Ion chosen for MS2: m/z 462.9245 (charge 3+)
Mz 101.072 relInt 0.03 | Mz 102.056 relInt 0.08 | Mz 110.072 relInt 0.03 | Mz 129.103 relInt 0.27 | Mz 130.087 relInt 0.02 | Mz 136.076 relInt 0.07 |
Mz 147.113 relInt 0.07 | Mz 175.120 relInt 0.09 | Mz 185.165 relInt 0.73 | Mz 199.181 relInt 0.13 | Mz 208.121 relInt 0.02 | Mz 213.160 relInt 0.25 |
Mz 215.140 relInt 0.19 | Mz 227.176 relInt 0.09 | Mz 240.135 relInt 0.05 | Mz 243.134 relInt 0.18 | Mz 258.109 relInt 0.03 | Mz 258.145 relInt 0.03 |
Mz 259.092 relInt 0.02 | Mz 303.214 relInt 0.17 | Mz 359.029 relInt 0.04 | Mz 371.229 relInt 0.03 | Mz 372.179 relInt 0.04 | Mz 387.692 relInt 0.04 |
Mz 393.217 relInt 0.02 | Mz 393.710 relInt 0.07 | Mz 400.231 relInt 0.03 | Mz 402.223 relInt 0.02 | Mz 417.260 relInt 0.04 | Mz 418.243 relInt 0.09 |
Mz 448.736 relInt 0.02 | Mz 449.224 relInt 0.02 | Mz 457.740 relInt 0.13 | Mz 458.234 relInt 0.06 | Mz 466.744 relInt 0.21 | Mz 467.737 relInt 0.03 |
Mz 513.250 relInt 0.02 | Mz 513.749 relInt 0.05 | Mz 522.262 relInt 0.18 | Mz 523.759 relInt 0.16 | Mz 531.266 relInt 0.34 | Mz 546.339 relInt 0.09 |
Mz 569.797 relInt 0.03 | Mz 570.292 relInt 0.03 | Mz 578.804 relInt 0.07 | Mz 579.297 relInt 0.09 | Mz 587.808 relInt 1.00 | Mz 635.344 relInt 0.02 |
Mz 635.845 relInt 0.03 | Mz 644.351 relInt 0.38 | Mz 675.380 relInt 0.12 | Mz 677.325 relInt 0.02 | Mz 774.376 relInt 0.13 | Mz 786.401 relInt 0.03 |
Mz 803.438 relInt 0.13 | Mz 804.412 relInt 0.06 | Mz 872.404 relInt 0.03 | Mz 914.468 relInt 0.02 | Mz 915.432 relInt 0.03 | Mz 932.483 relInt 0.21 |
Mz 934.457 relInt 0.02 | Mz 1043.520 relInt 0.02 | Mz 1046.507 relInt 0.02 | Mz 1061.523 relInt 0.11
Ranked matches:
1. VLLEEQEKDRK - almost certain, 99%
Formula: C59H103N17O21 | Monoisotopic mass: 1385.7514 Da | Backbone bonds with an ion: 10 of 10 | Neutral mass: 1385.752 Da | Residues whose order the peaks leave open: none
Assigned peaks: {"147.113": "y(1)", "303.214": "y(2)", "418.243": "y(3)", "546.339": "y(4)", "675.380": "y(5)", "803.438": "y(6)", "402.223": "y(6)^2", "932.483": "y(7)", "466.744": "y(7)^2", "1061.523": "y(8)", "531.266": "y(8)^2", "587.808": "y(9)^2", "644.351": "y(10)^2", "213.160": "b(2)", "129.103": "y(1)-H2O", "130.087": "y(1)-NH3", "400.231": "y(3)-H2O", "393.217": "y(6)-H2O^2", "393.710": "y(6)-NH3^2", "914.468": "y(7)-H2O", "457.740": "y(7)-H2O^2", "458.234": "y(7)-NH3^2", "1043.520": "y(8)-H2O", "522.262": "y(8)-H2O^2", "578.804": "y(9)-H2O^2", "579.297": "y(9)-NH3^2", "635.344": "y(10)-H2O^2", "185.165": "a(2)", "199.181": "int(LL-CO)", "215.140": "int(LE-CO)", "227.176": "int(LL)", "240.135": "int(EK-H2O)", "243.134": "int(LE)", "258.109": "int(EQ)", "258.145": "int(EK)", "259.092": "int(EE)", "372.179": "int(LEE)", "101.072": "immonium Q", "102.056": "immonium E"}

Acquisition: Protein cleavage by trypsin. The mass spectrometer used was Q Exactive HF, with HCD as the fragmentation method.